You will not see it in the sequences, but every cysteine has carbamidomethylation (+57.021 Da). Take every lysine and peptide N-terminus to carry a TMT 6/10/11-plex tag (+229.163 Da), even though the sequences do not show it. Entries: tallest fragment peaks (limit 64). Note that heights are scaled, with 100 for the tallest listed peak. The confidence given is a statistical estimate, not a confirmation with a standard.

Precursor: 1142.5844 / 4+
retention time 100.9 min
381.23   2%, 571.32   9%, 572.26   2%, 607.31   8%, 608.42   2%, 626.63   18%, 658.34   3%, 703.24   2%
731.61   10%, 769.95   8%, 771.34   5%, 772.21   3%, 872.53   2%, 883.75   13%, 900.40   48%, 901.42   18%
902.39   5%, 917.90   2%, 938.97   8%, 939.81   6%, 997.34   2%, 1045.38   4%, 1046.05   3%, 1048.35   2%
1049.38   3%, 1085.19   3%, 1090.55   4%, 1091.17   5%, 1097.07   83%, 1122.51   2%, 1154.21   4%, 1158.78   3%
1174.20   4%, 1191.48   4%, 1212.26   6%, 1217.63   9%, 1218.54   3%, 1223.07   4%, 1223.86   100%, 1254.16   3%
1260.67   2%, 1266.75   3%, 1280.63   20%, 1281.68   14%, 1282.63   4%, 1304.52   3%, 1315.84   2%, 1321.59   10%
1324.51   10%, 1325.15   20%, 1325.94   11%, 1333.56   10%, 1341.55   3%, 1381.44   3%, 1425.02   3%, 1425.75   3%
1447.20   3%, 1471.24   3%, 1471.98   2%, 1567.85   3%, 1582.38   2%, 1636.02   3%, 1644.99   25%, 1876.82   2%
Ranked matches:
#1 LLDSLEPPGEPGPSTSIPEN(deam)DTVDGREEKPAASDSSGK, probability 0.85
#2 something unlisted, probability 0.15
Modifications: deamidation on N20 | Elemental formula: C186[13C]12H319N46[15N]3O73 | Calculated monoisotopic mass: 4566.3069 Da | Precursor mass error: +0.3 ppm | Explained intensity: 33% | Bonds covered: 12 of 37 | From protein: TFG protein (Tfg, Q9Z1A1) | Position in protein: 119-156 | Taxon: Mus musculus | Measured neutral mass: 4566.308 Da | Stretches of unproven order: L1-D3, P7-E10, P11-S16, P18-N20, D21-T22, V23-D24, G25-K29, P30-D34, S35-K38
Ions assigned:
607.31,y4
1048.35,y9
1876.82,y14
938.97,y14(2+)
1046.05,y16(2+)
1154.21,y18(2+)
1325.15,y21(2+)
883.75,y21(3+)
1381.44,y22(2+)
571.32,b3
658.34,b4
771.34,b5
900.40,b6
1280.63,b10
1217.63,y32-NH3(3+) or y32-H2O(3+)
572.26,b3+i
608.42,y4+i
772.21,b5+i
901.42,b6+i
1281.68,b10+i

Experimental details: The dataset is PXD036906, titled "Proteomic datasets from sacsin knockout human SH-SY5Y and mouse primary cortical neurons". The sample was taken from Mus musculus. The enzyme used for digestion was trypsin. Fragmentation was carried out by CID. MS2 resolution: low (0.5 m/z tolerance).